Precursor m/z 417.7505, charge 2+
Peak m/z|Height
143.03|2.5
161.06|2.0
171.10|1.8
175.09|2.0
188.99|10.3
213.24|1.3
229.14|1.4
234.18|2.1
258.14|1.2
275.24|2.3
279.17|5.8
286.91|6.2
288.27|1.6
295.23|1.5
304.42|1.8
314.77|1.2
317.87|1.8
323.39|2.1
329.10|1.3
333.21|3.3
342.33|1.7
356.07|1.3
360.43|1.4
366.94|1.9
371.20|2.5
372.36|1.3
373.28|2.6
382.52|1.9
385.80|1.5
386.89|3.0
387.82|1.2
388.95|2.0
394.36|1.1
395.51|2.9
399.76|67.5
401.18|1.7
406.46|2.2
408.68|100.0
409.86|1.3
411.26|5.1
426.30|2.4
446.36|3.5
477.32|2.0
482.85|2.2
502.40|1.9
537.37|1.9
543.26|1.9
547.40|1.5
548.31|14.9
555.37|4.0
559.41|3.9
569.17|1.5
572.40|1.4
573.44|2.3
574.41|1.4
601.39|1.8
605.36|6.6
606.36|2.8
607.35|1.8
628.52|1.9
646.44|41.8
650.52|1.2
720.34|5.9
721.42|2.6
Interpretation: STSLLVSK (prob. 0.98)
Chemical formula: C36H67N9O13 | Monoisotopic mass: 833.4858 Da | Error: +0.7 ppm | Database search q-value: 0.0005 | Taxon: Bacillus subtilis | Observed mass: 833.486 Da | Peptide ends: one end was not made by the enzyme | Order not fixed by the main ion series: S1-T2, S7-K8
Peak assignments:
| m/z | ion |
|---|---|
| 408.68 | p-H2O^2 |
| 646.44 | y6 |
| 188.99 | b2 |
| 559.41 | y5 |
| 446.36 | y4 |
| 333.21 | y3 |
| 371.20 | b4-H2O |
| 234.18 | y2 |
| 161.06 | a2 |

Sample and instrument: The analysed material came from Bacillus subtilis subsp. subtilis str. 168. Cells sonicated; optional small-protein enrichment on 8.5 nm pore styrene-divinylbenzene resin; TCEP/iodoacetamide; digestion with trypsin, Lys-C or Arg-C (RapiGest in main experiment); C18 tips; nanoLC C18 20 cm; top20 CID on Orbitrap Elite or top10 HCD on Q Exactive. For digestion, trypsin was used. Precursor fragmentation: CID. The fragment scans are low resolution (about ±0.5 m/z).